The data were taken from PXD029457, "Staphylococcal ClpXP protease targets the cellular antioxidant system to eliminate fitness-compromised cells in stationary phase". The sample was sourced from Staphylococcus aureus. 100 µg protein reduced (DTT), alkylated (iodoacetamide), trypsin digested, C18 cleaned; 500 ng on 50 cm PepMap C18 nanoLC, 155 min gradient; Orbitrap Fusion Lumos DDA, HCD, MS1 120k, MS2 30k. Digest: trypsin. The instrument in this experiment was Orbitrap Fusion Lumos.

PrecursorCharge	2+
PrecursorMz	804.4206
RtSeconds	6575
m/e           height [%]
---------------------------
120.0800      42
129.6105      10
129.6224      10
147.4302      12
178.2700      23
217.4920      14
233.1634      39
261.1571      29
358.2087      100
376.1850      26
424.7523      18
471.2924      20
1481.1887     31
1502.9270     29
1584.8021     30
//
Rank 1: IFDYEDIQLIPNK (0.90)
Mods: none
Formula: C75H114N16O23
Error: +1.5 ppm
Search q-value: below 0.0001
Protein's organism: Staphylococcus aureus
Order not shown by the fragments: I1-F2, Y4-L9, P11-K13
Fragment matches: 358.2087 y(3); 120.0800 immonium F; 233.1634 a(2); 261.1571 b(2); 376.1850 b(3); 471.2924 y(4)